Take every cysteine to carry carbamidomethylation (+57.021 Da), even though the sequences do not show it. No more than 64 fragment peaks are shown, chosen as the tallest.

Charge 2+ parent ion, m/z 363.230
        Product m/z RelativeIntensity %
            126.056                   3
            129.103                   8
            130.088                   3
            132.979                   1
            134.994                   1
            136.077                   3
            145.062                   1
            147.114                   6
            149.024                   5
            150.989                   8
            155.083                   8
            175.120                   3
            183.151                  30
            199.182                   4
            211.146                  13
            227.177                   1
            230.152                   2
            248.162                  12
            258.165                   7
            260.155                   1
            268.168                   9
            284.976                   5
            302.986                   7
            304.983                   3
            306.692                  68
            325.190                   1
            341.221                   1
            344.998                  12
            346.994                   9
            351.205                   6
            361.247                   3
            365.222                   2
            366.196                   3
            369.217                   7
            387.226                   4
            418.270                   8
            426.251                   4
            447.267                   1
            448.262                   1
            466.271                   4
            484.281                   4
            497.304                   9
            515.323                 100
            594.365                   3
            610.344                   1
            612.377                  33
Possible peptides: {"LPPGLTK": 0.90}
PTMs: none; Monoisotopic mass: 724.4483 Da; Protein: Regulator of nonsense transcripts 3A (UPF3A, Q9H1J1); Precursor neutral mass: 724.445 Da; Residues the ladder does not order: none
Marked peaks: {"129.103": "y1-H2O", "130.088": "y1-NH3", "147.114": "y1", "155.083": "int. PG", "183.151": "a2", "211.146": "b2", "230.152": "y2-H2O", "248.162": "y2", "258.165": "y5^2", "268.168": "int. PGL", "306.692": "y6^2", "361.247": "y3", "365.222": "b4", "369.217": "int. PGLT", "418.270": "y4", "466.271": "int. PPGLT", "515.323": "y5", "594.365": "y6-H2O", "612.377": "y6"}

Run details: Organism(s): Homo sapiens. Protease: trypsin. The peptide ions were fragmented by HCD.